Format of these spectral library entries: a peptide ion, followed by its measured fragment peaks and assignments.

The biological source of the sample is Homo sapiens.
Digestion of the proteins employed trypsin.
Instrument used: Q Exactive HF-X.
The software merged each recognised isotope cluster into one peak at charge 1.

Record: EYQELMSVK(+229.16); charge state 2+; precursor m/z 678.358
m/z 101.071: 45 "Imm-Q"
m/z 102.055: 5 "a1"
m/z 104.053: 5 "Imm-M"
m/z 120.081: 3
m/z 136.076: 31 "Imm-Y"
m/z 181.097: 5
m/z 195.076: 4
m/z 202.086: 4
m/z 212.103: 5
m/z 213.087: 6
m/z 215.139: 5 "int EL-28"
m/z 217.137: 3
m/z 230.113: 10 "int QE-28"
m/z 230.170: 34 "tag ion"
m/z 240.098: 16 "int QE-18"
m/z 241.082: 34
m/z 243.134: 10 "int EL"
m/z 247.108: 48
m/z 258.109: 54 "int QE"
m/z 265.118: 42 "a2"
m/z 275.103: 35 "b2-18"
m/z 292.129: 25 "int YQ"
m/z 293.113: 9 "b2"
m/z 308.160: 4
m/z 353.182: 9 "int QEL-18"
m/z 354.166: 14
m/z 371.192: 13 "int QEL"
m/z 376.276: 99 "y1"
m/z 403.161: 56 "b3-18"
m/z 421.172: 22 "b3"
m/z 475.344: 42 "y2"
m/z 532.204: 13 "b4-18"
m/z 550.215: 6 "b4"
m/z 562.377: 100 "y3"
m/z 675.407: 5 "y4-18"
m/z 693.417: 87 "y4"
m/z 806.501: 33 "y5"
m/z 917.534: 4 "y6-18"
m/z 935.544: 18 "y6"
m/z 1045.591: 4 "y7-18"
Certainty: 0.99

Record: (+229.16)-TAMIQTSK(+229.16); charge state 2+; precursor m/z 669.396
m/z 110.071: 8
m/z 173.150: 4
m/z 175.119: 5
m/z 176.160: 3
m/z 188.160: 3
m/z 230.170: 37 "tag ion"
m/z 303.223: 5 "a1"
m/z 331.217: 10 "b1"
m/z 374.260: 3 "a2"
m/z 376.275: 8 "y1"
m/z 402.255: 17 "b2"
m/z 463.308: 9 "y2"
m/z 505.301: 4 "a3"
m/z 533.296: 22 "b3"
m/z 564.356: 11 "y3"
m/z 618.385: 3 "a4"
m/z 646.380: 11 "b4"
m/z 658.463: 3
m/z 660.393: 5 "parent-18^2"
m/z 675.387: 3 "y4-17"
m/z 692.415: 14 "y4"
m/z 774.439: 9 "b5"
m/z 805.499: 9 "y5"
m/z 833.426: 6
m/z 875.486: 4 "b6"
m/z 886.576: 5
m/z 936.540: 6 "y6"
m/z 988.628: 3
m/z 1007.576: 8 "y7"
m/z 1059.665: 7
m/z 1108.625: 5
m/z 1129.702: 8
m/z 1165.648: 4
m/z 1179.660: 23
m/z 1182.667: 26
m/z 1201.740: 5
m/z 1293.760: 6
m/z 1320.766: 3
m/z 1334.739: 4
m/z 1337.789: 100 "parent"
Certainty: 0.99